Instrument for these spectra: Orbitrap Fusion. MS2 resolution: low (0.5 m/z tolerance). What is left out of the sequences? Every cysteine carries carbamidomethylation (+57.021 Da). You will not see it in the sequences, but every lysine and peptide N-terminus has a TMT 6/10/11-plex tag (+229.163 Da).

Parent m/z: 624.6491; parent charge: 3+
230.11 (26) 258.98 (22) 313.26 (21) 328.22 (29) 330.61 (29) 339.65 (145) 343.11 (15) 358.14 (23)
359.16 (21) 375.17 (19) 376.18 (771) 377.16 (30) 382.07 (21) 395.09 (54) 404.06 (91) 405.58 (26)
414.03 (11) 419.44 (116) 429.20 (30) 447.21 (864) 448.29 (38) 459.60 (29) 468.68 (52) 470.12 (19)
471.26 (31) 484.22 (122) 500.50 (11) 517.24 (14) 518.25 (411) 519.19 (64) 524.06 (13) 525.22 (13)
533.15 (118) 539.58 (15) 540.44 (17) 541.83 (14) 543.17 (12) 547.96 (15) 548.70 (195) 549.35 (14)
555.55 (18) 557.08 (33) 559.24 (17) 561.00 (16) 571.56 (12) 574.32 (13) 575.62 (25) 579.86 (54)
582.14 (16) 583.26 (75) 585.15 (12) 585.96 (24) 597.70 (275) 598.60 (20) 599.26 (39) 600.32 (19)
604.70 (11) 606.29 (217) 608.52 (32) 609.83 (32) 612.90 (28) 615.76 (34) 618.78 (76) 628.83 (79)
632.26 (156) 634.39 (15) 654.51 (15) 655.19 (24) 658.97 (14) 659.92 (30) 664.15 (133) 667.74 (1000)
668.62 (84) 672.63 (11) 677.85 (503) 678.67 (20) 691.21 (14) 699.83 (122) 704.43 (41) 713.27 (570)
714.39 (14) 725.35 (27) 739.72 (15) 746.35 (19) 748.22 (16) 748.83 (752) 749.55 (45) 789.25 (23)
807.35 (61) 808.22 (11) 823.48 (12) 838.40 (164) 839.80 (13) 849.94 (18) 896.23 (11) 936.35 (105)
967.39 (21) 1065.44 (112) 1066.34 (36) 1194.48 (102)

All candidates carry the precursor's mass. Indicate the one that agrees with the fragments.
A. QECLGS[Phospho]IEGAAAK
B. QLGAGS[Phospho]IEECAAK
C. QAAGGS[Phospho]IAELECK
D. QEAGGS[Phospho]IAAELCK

Select B (QLGAGS[Phospho]IEECAAK). Matches (b and y ions) = 6 for A, 18 for B, 5 for C and 9 for D.

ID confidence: 99%
Peaks accounted for: y4^2 (339.65); y1 (376.18); y1 M+1 (377.16); y2-H2O (429.20); y2 (447.21); y2 M+1 (448.29); b2 (471.26); b8-H3PO4^2 (484.22); y3 (518.25); y3 M+1 (519.19); b8^2 (533.15); b9-H3PO4^2 (548.70); b9^2 (597.70); b4 (599.26); b4 M+1 (600.32); b10^2 (677.85); b12-H3PO4^2 (699.83); b11^2 (713.27); b6-H3PO4 (725.35); b12^2 (748.83); y5-H2O (789.25); y5 (807.35); y5 M+1 (808.22); b7-H3PO4 (838.40); y6 or b7 (936.35); b8-H3PO4 (967.39); b8 (1065.44); b8 M+1 (1066.34); b9 (1194.48)